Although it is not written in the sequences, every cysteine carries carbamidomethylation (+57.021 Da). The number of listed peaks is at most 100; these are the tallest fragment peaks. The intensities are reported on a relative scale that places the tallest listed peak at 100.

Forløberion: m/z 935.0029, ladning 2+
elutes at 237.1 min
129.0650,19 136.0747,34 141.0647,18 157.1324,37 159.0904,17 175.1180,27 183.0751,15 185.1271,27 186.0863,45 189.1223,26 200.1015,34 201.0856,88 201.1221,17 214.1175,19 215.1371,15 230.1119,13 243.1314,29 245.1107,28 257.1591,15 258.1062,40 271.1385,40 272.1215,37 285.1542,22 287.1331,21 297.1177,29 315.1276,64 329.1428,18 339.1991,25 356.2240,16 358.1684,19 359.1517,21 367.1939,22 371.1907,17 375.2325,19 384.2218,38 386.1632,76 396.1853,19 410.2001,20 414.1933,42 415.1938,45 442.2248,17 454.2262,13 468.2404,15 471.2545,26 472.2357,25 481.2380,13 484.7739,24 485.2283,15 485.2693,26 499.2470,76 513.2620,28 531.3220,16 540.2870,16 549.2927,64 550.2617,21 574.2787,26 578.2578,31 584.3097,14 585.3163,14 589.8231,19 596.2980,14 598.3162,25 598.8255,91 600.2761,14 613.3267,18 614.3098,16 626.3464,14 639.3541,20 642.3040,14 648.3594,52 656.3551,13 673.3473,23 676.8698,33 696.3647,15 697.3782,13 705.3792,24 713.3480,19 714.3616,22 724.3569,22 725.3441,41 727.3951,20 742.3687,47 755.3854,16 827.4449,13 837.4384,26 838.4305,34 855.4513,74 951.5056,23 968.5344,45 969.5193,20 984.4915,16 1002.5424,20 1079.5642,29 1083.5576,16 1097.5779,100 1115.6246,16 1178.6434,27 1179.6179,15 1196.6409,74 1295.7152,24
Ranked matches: {"QAAITQEILEVVGGAEALG": 0.99}
Formula: C81H137N21O29 | Precursor mass error: +1.1 ppm | Cleavages seen: 12 of 18 | Order taken from the database: Q1-A2, G13-A17, L18-G19
Peak annotations: 183.0751 (b2-NH3), 186.0863 (internal GGA), 189.1223 (y2), 200.1015 (b2), 214.1175 (internal VGG), 258.1062 (internal GAE), 271.1385 (b3), 272.1215 (internal AEA), 285.1542 (internal VGGA), 315.1276 (internal GGAE), 329.1428 (internal GAEA), 356.2240 (a4), 359.1517 (internal TQE), 367.1939 (b4-NH3), 371.1907 (y4-H2O), 384.2218 (b4), 442.2248 (y5-H2O), 468.2404 (b5-NH3), 472.2357 (internal ITQE), 485.2693 (b5), 499.2470 (y6-H2O), 574.2787 (y7), 596.2980 (b6-NH3), 613.3267 (b6), 673.3473 (y8), 724.3569 (b7-H2O), 725.3441 (b7-NH3), 742.3687 (b7), 837.4384 (b8-H2O), 838.4305 (b8-NH3), 855.4513 (b8), 951.5056 (b9-NH3), 968.5344 (b9), 1079.5642 (b10-H2O), 1097.5779 (b10), 1178.6434 (b11-H2O), 1179.6179 (b11-NH3), 1196.6409 (b11), 1295.7152 (b12)

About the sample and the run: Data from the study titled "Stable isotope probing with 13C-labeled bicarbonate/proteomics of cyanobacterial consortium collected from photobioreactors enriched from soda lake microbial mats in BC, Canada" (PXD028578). Source organism: Phormidium sp. OSCR. Conditions of this sample: material: cell pellet; treatment: 13C-bicarbonate (2% 13C); setting: stirred photobioreactor, 16:8 h light:dark. Peptides were produced with trypsin as the protease. Spectra were acquired by HCD fragmentation; the instrument was Q Exactive.